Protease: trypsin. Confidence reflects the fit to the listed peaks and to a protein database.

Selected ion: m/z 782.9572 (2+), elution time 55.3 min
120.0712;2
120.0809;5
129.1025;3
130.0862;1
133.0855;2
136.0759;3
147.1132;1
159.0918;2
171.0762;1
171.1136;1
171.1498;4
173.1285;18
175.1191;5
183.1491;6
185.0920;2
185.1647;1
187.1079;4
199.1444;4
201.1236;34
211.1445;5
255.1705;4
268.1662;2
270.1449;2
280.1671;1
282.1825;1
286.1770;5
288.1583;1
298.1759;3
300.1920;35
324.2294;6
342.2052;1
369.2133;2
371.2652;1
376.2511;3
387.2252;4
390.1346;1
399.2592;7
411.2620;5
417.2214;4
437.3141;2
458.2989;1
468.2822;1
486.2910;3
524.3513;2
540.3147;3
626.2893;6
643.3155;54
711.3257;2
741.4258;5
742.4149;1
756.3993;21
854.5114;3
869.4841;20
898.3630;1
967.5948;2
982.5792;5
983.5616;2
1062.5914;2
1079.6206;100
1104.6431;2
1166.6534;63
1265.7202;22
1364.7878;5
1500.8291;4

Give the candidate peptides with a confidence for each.
* SIVVSPILIPENQR (confidence 0.99)

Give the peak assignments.
175.1191  y1
417.2214  y3
643.3155  y5
756.3993  y6
869.4841  y7
1079.6206  y9
540.3147  y9 2+
1166.6534  y10
1265.7202  y11
1364.7878  y12
201.1236  b2
300.1920  b3
399.2592  b4
486.2910  b5
626.2893  y5-NH3
1062.5914  y9-NH3
282.1825  b3-H2O
468.2822  b5-H2O
173.1285  a2
371.2652  a4
458.2989  a5
171.1498  internal VV-CO
183.1491  internal PI-CO
185.0920  internal SP
187.1079  internal VS
199.1444  internal VV
211.1445  internal PI
268.1662  internal VVS-H2O
280.1671  internal SPI-H2O
286.1770  internal VVS
298.1759  internal SPI
324.2294  internal PIL
411.2620  internal SPIL
437.3141  internal PILI

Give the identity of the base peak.
Peak m/z 1079.6206 -> y9: the last 9 residues (PILIPENQR), charge 1+.

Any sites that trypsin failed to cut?
No site was missed.

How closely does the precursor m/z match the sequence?
Error +0.9 ppm vs. calculated m/z 782.9565.

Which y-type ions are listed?
y1, y3, y5, y6, y7, y9, y10, y11 and y12.